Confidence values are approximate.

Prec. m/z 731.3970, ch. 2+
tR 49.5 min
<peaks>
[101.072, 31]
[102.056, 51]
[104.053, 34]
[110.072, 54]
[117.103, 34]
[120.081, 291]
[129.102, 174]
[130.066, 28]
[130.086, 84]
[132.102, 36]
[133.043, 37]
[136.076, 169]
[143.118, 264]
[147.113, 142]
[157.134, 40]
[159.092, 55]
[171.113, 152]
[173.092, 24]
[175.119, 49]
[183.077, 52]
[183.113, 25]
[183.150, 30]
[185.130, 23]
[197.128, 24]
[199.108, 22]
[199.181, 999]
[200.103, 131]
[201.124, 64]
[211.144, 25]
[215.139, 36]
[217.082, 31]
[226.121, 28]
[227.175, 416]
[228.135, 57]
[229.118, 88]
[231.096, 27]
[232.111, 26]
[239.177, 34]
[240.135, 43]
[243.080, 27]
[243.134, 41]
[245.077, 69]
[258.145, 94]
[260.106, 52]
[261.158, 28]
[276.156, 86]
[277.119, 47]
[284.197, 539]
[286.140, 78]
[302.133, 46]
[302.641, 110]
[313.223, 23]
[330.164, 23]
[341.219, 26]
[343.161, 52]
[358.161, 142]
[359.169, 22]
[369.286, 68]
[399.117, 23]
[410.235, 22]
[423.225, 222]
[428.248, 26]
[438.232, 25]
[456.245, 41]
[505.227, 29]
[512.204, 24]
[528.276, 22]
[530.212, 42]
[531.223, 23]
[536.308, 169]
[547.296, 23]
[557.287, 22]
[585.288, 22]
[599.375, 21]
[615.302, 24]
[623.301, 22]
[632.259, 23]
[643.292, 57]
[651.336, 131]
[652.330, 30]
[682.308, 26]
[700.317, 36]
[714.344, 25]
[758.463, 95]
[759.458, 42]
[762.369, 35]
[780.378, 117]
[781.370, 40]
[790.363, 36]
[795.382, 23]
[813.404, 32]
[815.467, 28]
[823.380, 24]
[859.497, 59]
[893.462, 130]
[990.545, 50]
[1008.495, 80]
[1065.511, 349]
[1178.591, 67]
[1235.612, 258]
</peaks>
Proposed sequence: LLGLGDLEDLFEK (secure, 99%)
Mods: none | Theoretical neutral mass: 1460.7763 Da | Explained intensity: 70% | Bonds covered: 11 of 12 | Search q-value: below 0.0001 | Protein's organism: Echinococcus multilocularis | Order not fixed by the main ion series: none
Fragment assignments: 147.113 y1; 276.156 y2; 423.225 y3; 536.308 y4; 651.336 y5; 780.378 y6; 893.462 y7; 1008.495 y8; 1065.511 y9; 1178.591 y10; 1235.612 y11; 227.175 b2; 284.197 b3; 129.102 y1-H2O; 130.086 y1-NH3; 258.145 y2-H2O; 762.369 y6-H2O; 438.232 y7-H2O^2; 199.181 a2; 143.118 int. LG-CO; 171.113 int. LG; 201.124 int. DL-CO; 215.139 int. LE-CO; 217.082 int. ED-CO; 228.135 int. GLG; 229.118 int. DL; 243.134 int. LE; 245.077 int. ED; 261.158 int. LF; 277.119 int. FE; 286.140 int. LGD; 341.219 int. LGLG; 343.161 int. GLGD; 358.161 int. DLE; 505.227 int. EDLF; 102.056 imm. E; 120.081 imm. F

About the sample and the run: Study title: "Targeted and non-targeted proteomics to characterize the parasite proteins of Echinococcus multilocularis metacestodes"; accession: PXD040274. Origin (species): Echinococcus multilocularis. The study characterises the proteome of in vitro grown Echinococcus multilocularis metacestodes, comparing vesicle tissue, vesicle fluid and conditioned culture medium, plus vesicle fluid from infected mice, and uses targeted proteomics to follow uptake of HA-tagged antigen B subunits. Recorded for this sample: material: metacestode vesicle tissue; method: nanoLC C18, Q Exactive, data-dependent label-free. Protease used: trypsin. The method of fragmentation was HCD.